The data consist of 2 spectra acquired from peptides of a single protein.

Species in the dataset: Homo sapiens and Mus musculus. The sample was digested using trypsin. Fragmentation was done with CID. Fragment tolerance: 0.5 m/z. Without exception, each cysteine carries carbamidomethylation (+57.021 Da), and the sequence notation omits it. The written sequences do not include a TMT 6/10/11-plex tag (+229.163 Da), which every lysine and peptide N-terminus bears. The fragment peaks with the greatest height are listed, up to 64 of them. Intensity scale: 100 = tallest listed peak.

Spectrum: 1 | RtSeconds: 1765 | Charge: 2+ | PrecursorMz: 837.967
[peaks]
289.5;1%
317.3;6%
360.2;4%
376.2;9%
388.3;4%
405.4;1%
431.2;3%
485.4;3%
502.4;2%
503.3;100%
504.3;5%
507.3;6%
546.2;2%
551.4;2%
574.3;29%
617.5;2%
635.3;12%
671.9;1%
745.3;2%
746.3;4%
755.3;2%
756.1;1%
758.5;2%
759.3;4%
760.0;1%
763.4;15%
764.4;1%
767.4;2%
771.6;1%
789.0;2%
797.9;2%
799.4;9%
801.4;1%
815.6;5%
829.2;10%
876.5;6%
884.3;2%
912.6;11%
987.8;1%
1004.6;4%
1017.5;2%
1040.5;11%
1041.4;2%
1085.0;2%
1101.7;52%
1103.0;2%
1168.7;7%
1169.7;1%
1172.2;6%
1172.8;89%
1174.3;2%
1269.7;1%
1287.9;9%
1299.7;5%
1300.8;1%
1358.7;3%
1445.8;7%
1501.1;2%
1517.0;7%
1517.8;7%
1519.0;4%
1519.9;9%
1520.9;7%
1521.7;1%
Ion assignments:
| m/z | ion |
|---|---|
| 376.2 | y1 |
| 507.3 | y2 |
| 635.3 | y3 |
| 763.4 | y4 |
| 876.5 | y5 |
| 1004.6 | y6 |
| 1101.7 | y7 |
| 1172.8 | y8 |
| 1287.9 | y9 |
| 1358.7 | y10 |
| 317.3 | b1 |
| 388.3 | b2 |
| 503.3 | b3 |
| 574.3 | b4 |
| 799.4 | b6 |
| 912.6 | b7 |
| 1040.5 | b8 |
| 1168.7 | b9 |
| 1299.7 | b10 |
| 746.3 | y4-NH3 |
| 485.4 | b3-H2O |
| 360.2 | a2 |
| 546.2 | a4 |
| 829.2 | precursor-H2O++ |
| 504.3 | b3 iso1 |
| 764.4 | y4 iso1 |
| 1041.4 | b8 iso1 |
| 1169.7 | b9 iso1 |
| 1300.8 | b10 iso1 |
Proposed sequence: SADAPQIQQMK 0.99

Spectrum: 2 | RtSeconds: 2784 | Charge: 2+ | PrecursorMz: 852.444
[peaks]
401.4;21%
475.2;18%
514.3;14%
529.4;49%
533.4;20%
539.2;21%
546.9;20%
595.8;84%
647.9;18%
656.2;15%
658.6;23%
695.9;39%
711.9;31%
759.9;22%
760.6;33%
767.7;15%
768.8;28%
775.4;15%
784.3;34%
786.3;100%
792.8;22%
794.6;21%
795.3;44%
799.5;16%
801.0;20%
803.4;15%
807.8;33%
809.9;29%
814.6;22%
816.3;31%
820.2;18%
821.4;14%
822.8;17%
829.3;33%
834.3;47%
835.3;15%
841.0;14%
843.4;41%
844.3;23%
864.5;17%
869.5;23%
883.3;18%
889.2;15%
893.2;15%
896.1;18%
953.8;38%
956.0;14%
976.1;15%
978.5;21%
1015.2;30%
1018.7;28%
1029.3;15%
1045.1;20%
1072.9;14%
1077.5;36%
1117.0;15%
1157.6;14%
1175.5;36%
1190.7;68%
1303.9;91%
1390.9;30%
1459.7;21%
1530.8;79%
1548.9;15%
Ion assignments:
| m/z | ion |
|---|---|
| 401.4 | y4 |
| 514.3 | y5 |
| 1175.5 | y10 |
| 529.4 | b3 |
| 658.6 | b4 |
| 786.3 | b5 |
| 1077.5 | b7 |
| 1190.7 | b8 |
| 1303.9 | b9 |
| 1390.9 | b10 |
| 1548.9 | b12 |
| 1157.6 | y10-H2O |
| 1459.7 | b11-H2O |
| 1530.8 | b12-H2O |
| 843.4 | precursor-H2O++ |
Proposed sequence: LADEQYQLLSSAH 0.99

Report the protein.
Spectrin alpha chain, erythrocytic 1 (Spta1, P08032, Mus musculus).